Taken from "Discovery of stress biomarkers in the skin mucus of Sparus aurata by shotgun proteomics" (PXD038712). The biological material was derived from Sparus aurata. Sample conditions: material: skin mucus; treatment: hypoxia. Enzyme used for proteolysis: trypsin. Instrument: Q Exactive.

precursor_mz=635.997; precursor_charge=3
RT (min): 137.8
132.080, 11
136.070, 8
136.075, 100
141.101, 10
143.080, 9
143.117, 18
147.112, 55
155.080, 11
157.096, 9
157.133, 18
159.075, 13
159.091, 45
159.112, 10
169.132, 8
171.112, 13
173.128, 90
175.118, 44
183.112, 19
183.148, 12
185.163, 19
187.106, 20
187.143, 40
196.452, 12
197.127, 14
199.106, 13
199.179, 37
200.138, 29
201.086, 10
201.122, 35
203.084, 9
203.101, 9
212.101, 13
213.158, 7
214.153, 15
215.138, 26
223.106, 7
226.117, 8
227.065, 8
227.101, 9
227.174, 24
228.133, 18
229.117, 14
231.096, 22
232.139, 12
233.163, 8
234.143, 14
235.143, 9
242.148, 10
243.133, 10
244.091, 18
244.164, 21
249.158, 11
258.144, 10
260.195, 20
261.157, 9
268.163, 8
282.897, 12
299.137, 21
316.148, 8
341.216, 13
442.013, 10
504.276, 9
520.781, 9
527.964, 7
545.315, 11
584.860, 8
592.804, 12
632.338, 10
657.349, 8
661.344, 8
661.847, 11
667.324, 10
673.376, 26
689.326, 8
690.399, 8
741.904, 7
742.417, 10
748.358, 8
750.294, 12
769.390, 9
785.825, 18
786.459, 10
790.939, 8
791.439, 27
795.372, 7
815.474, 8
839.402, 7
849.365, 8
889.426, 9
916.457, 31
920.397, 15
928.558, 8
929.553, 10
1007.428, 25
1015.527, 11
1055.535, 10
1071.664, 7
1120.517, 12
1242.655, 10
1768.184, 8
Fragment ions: 175.118 (y1), 750.294 (y5), 849.365 (y6), 920.397 (y7), 1007.428 (y8), 1120.517 (y9), 545.315 (b4), 673.376 (b5), 786.459 (b6), 136.075 (imm Y)
Potential peptides:
#1 RLFQQIISAVDYC(+57.02)HR, probability 99%
Molecular formula: C84H132N26O23S
Theoretical neutral mass: 1904.9679 Da
Matched intensity: 17%
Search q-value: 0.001
Measured neutral mass: 1904.969 Da
Order taken from the database: R1-Q4, D11-H14